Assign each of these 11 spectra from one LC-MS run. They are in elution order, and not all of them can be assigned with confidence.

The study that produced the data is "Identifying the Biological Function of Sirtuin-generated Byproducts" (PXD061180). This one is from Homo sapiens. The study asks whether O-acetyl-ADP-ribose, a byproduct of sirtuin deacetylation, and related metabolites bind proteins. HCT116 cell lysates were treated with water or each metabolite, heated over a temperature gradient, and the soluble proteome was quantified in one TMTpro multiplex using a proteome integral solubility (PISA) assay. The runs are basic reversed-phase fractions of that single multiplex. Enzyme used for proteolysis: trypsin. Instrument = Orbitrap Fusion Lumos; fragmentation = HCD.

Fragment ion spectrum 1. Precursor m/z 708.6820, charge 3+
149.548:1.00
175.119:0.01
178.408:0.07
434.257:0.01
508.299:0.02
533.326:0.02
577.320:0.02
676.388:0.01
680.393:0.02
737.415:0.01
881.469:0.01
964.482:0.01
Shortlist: no reliable match

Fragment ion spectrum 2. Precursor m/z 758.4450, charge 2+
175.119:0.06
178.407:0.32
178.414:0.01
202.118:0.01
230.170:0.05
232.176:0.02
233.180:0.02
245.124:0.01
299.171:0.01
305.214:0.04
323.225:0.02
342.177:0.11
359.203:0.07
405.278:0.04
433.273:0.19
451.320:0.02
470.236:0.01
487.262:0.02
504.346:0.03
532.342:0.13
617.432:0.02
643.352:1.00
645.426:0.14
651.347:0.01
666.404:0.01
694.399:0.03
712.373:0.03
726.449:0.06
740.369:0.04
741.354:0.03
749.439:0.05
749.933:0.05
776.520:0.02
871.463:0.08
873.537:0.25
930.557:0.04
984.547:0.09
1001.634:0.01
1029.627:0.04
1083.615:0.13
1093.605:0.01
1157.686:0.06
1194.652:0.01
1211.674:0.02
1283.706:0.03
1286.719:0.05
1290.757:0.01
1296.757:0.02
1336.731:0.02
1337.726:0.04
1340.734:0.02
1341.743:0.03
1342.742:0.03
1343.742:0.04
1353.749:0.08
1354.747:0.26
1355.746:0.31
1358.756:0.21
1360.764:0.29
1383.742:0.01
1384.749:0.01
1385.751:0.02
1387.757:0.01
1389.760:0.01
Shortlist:
1) (tmtpro)-QVLLN(deam)GVQPSR (99%)
Mass error: +0.9 ppm
Matched intensity: 55%
Protein: Complement C3 (C3, Q2UVX4)
Species: Bos taurus
Matched peaks:
y6	643.352
b5	873.537
b1	433.273
b3	645.426
b2	532.342
y10	1083.615
y3-17	342.177
y9	984.547
y8	871.463
y3	359.203
b8	1157.686
y1	175.119
precursor-17(2+)	749.933
precursor-18(2+)	749.439
b6	930.557
a1	405.278
intact tag	305.214
y7-18	740.369
b7	1029.627
y7-17	741.354
a2	504.346
y4	487.262
a3	617.432
a7	1001.634
y2-17	245.124
y4-17	470.236

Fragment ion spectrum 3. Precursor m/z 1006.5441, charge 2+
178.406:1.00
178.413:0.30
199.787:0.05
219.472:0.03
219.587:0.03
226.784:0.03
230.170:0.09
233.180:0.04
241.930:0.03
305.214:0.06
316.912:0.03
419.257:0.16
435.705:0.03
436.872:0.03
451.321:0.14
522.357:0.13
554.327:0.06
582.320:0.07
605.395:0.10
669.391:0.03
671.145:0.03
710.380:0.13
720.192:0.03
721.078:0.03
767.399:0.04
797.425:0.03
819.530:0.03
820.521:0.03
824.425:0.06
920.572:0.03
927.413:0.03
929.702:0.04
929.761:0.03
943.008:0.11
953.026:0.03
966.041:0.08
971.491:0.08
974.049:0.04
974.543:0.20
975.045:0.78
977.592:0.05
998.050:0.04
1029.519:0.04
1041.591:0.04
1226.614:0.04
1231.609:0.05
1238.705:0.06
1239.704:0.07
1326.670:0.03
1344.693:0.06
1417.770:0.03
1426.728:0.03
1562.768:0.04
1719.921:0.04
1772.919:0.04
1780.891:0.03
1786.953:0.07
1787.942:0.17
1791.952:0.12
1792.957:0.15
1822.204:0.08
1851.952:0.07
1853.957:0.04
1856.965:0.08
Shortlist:
1) (tmtpro)-NYQGGFGTTLM(ox)AK(tmtpro) (99%)
Mass error: +2.1 ppm
Matched intensity: 29%
Protein: 3-hydroxyisobutyrate dehydrogenase, mitochondrial (HIBADH, P31937)
Species: Homo sapiens
Matched peaks:
precursor-64(2+)	974.543
b1	419.257
y1	451.321
b3	710.380
y2	522.357
y3-64	605.395
b6	971.491
b2	582.320
y10-64 M+1	1239.704
y10-64	1238.705
a2	554.327
intact tag	305.214
b5	824.425
y7-64	977.592
b4	767.399
y7	1041.591
b10-17	1326.670
b11-64	1426.728
y6-64	920.572
y5-64	819.530
y3	669.391
y12(2+)	797.425

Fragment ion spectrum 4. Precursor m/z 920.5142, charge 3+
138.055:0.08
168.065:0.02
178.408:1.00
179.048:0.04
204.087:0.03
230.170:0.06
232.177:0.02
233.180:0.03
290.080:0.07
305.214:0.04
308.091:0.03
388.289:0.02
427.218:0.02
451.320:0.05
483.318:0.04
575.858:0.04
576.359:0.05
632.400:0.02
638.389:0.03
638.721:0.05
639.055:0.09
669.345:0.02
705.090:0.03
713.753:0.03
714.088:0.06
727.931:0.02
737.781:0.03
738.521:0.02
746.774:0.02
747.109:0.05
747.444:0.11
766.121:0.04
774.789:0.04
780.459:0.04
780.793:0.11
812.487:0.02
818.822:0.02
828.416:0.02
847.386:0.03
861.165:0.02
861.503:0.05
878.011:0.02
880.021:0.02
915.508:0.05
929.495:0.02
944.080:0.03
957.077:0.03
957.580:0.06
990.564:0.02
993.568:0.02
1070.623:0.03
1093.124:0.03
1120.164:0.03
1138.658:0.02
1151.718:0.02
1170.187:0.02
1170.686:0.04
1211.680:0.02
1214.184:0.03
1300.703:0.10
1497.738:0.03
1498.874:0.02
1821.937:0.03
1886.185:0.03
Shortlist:
1) (tmtpro)-K(tmtpro)VEGQLGC(cam)K(tmtpro)PEVTIEC(cam) (90%)
Mass error: +1.0 ppm
Matched intensity: 13%
Protein: Sorbitol dehydrogenase (SORD, Q00796)
Species: Homo sapiens
Matched peaks:
y2-18	290.080
b5(2+) M+1	576.359
b5(2+)	575.858
y1	179.048
intact tag	305.214
b3(2+)	483.318
b13(2+) M+1	1170.686
y7	847.386
y2	308.091
b9(2+)	957.077
b6(2+)	632.400
b13(2+)	1170.187

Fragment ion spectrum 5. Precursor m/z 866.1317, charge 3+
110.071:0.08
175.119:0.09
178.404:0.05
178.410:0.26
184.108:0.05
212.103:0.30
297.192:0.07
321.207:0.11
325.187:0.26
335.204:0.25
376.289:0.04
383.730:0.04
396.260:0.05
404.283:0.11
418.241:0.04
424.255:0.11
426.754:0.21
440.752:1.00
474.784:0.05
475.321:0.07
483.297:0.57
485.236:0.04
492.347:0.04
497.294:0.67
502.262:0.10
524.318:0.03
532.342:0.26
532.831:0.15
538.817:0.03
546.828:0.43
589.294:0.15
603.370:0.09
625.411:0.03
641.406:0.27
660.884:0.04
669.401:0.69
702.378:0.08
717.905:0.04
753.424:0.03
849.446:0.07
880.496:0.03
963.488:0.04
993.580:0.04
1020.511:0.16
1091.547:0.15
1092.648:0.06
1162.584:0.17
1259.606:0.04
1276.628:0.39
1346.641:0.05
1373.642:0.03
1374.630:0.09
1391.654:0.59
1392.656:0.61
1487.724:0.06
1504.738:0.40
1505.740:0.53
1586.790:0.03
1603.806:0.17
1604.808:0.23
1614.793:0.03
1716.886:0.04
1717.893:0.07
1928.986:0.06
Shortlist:
1) (tmtpro)-VAGHPNIVIN(deam)NAAGNFISPTER (99%)
Mass error: +0.1 ppm
Matched intensity: 84%
Protein: 2,4-dienoyl-CoA reductase [(3E)-enoyl-CoA-producing], mitochondrial (DECR1, Q16698)
Species: Homo sapiens
Matched peaks:
b6(2+)	440.752
b4	669.401
b7(2+)	497.294
y13 M+1	1392.656
y13	1391.654
y14 M+1	1505.740
b8(2+)	546.828
y14	1504.738
y12	1276.628
PN internal	212.103
a4	641.406
PNI internal	325.187
b3	532.342
b4(2+)	335.204
y15 M+1	1604.808
y15	1603.806
y11	1162.584
y9	1020.511
y5	589.294
y10	1091.547
PNIV internal	424.255
b1	404.283
y4	502.262
y1	175.119
b9(2+)	603.370
y13-17	1374.630
immonium H	110.071
y6	702.378
b2	475.321
y7	849.446
y16 M+1	1717.893
b8	1092.648
y14-17	1487.724
PN-28 internal	184.108
y4-17	485.236
b7	993.580
y8	963.488
y12-17	1259.606
b5(2+)	383.730
b11(2+)	717.905
b10(2+)	660.884
y16	1716.886
a1	376.289
b12(2+)	753.424
y13-18	1373.642
b6	880.496
y15-17	1586.790

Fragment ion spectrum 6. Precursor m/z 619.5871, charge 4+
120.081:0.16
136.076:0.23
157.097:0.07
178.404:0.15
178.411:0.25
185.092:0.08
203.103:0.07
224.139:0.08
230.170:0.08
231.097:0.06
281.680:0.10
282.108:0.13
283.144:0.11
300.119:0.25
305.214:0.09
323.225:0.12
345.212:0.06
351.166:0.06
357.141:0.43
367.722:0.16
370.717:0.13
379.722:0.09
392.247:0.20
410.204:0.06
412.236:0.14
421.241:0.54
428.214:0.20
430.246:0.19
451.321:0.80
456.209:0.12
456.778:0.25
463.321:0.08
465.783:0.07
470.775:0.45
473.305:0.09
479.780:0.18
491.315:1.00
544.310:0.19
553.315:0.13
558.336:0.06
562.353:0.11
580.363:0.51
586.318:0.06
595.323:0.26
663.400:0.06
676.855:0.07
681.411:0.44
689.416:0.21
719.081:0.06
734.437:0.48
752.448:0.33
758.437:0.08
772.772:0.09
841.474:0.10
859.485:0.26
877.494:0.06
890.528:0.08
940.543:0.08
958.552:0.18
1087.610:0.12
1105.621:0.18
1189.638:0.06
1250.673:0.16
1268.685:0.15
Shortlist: unassigned

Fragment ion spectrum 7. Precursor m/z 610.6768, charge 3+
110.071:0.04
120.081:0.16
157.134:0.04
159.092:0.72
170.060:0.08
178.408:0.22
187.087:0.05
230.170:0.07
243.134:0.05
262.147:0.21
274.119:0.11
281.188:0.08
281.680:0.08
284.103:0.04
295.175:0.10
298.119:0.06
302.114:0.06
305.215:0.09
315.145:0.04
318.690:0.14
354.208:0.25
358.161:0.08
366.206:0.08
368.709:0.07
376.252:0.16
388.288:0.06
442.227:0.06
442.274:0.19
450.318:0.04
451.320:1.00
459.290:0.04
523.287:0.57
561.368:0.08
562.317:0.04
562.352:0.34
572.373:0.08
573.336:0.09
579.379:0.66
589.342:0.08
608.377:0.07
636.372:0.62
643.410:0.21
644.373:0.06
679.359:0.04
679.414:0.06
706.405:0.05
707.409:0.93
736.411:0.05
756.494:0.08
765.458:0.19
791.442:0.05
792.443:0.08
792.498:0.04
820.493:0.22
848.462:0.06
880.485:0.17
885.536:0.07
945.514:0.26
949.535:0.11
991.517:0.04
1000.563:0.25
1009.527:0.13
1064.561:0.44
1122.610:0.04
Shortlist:
1) (tmtpro)-AM(ox)LAIEDWQK(tmtpro) via the M+1 peak (99%)
Matched intensity: 73%
Matched peaks:
y1	451.320
b4	707.409
immonium W	159.092
y2	579.379
b3	636.372
b2	523.287
b7	1064.561
y2-17	562.352
b7-64	1000.563
b5	820.493
b4-64	643.410
y3	765.458
y4	880.485
b1	376.252
y5	1009.527
DW-28 internal	274.119
b6	949.535
intact tag	305.215
y2-18	561.368
IED internal	358.161
b5-64	756.494
y2-17(2+)	281.680
b3-64	572.373
a3	608.377
b6-64	885.536
DW internal	302.114
a4	679.414
IE internal	243.134
b2-64	459.290
y5-18	991.517
y6	1122.610
a5	792.498
WQ internal	315.145

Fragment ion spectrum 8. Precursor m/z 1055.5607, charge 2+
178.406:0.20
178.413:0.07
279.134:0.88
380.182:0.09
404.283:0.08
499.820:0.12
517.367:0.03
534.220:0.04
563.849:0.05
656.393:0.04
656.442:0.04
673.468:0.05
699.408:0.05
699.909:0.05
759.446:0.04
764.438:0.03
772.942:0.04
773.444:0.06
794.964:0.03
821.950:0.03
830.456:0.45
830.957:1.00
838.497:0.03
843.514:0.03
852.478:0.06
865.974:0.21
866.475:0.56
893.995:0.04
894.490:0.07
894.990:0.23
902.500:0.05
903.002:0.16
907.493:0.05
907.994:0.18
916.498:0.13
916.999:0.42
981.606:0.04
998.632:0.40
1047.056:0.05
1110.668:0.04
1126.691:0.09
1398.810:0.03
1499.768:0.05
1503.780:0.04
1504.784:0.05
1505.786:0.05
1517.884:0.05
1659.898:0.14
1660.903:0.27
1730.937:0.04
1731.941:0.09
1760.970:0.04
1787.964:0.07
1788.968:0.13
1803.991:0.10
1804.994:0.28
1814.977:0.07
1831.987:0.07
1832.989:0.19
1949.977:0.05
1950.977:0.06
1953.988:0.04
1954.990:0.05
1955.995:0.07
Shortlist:
1) (tmtpro)-VIRPLDQPSSFDATPY (99%)
Mass error: +0.1 ppm
Matched intensity: 42%
Protein: Cullin-associated NEDD8-dissociated protein 1 (CAND1, Q86VP6)
Species: Homo sapiens
Matched peaks:
y2	279.134
b12(2+)	830.456
b6	998.632
b12 M+1	1660.903
b13(2+)	865.974
b12	1659.898
b14(2+)	916.498
a14	1803.991
y3	380.182
b7	1126.691
b1	404.283
b14-17	1814.977
b14	1831.987
b11(2+) M+1	773.444
b14-18(2+)	907.493
b10(2+) M+1	699.909
precursor-17(2+)	1047.056
b3	673.468
b10(2+)	699.408
b13	1730.937
b3-17	656.442
PSSFD internal	534.220
b11(2+)	772.942
b6-17	981.606
b2	517.367

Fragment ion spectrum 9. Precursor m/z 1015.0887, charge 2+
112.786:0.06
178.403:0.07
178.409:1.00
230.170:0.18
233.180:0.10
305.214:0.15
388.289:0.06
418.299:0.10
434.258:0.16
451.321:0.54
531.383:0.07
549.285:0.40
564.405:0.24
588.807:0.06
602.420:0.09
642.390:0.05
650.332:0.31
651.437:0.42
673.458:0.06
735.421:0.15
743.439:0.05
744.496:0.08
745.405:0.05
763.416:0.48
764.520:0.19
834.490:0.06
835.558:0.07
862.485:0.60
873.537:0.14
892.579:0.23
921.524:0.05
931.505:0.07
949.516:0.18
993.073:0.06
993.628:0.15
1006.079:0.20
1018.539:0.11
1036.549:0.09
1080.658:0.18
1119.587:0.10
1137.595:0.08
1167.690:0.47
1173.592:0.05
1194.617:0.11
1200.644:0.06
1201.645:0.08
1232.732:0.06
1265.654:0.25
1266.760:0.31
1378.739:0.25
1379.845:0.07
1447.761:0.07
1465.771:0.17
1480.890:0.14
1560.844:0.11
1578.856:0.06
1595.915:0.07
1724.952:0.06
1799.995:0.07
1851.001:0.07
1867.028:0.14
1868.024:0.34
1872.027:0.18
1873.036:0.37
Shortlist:
1) (tmtpro)-EDTIVSSTGALSLK(tmtpro) (99%)
Mass error: +1.4 ppm
Matched intensity: 66%
Protein: Dihydrolipoyl dehydrogenase, mitochondrial (DLD, P09622)
Species: Homo sapiens
Matched peaks:
b5	862.485
y1	451.321
b4	763.416
y9	1167.690
y3	651.437
b2	549.285
b3	650.332
y10	1266.760
b11	1378.739
b10	1265.654
y2	564.405
y6	892.579
precursor-18(2+)	1006.079
y4	764.520
y8	1080.658
b6	949.516
b12	1465.771
b1	434.258
intact tag	305.214
a4	735.421
y7	993.628
y12	1480.890
b13-18	1560.844
b7-18	1018.539
b9	1194.617
b8-18	1119.587
b7	1036.549
b8	1137.595
y5	835.558
y11	1379.845
b12-18	1447.761
y13	1595.915
b6-18	931.505
a5	834.490
b13	1578.856
a6	921.524
b4-18	745.405

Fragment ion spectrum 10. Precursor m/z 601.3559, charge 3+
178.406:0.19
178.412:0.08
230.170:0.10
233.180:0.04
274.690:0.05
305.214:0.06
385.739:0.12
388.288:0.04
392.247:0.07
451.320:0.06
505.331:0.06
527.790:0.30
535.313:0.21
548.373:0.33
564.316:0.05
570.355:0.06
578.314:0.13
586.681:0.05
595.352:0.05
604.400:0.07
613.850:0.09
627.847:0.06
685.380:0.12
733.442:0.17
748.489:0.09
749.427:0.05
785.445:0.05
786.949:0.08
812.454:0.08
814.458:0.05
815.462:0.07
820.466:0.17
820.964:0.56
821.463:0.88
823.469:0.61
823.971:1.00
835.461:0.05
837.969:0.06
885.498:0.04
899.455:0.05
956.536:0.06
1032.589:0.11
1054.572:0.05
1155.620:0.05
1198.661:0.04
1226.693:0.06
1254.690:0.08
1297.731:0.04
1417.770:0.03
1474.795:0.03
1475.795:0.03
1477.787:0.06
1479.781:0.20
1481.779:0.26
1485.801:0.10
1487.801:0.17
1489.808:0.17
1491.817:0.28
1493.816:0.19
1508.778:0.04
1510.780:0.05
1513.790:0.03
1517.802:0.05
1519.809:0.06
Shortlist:
1) (tmtpro)-SLVEIADTVPK(tmtpro) and a sodium ion in place of a proton (+21.982 Da), position not fixed by the fragments (90%)
Matched peaks:
y2	548.373
y7(2+)	535.313
b4	733.442
y4	748.489
b9	1254.690
b1	392.247
b3	604.400
y6	956.536
a9	1226.693
intact tag	305.214
b2	505.331
y1	451.320
y2(2+)	274.690
b7	1054.572
precursor-18(3+)	595.352
b8	1155.620
y8	1198.661
y5	885.498
y9	1297.731

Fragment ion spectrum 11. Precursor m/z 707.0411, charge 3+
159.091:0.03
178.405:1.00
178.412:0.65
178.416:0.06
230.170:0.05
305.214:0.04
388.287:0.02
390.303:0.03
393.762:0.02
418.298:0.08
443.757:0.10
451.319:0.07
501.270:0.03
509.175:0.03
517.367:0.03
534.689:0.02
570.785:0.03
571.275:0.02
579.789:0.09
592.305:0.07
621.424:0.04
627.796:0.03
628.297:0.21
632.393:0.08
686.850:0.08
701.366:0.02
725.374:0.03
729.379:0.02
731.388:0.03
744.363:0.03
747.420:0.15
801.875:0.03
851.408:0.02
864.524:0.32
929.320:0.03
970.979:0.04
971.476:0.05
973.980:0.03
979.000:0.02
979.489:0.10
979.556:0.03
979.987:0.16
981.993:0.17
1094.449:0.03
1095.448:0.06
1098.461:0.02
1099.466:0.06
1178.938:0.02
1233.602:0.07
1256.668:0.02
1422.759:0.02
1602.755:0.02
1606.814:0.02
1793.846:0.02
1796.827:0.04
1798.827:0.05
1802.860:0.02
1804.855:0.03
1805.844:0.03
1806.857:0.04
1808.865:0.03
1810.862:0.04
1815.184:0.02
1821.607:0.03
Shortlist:
1) (tmtpro)-IVDDWANDGWGLK(tmtpro) + a sodium ion in place of a proton (+21.982 Da) (site open) (90%)
Protein: Calnexin (CANX, P27824)
Species: Homo sapiens
Matched peaks:
y5	864.524
b4	747.420
y9(2+)	686.850
b3	632.393
b1	418.298
y1	451.319
intact tag	305.214
y3	621.424
a1	390.303
WAND(na) internal	509.175
immonium W	159.091
y10(2+)	744.363
y6(2+)	501.270
y11(2+)	801.875
b2	517.367
precursor-17(3+)	701.366
y12(2+)	851.408
y11	1602.755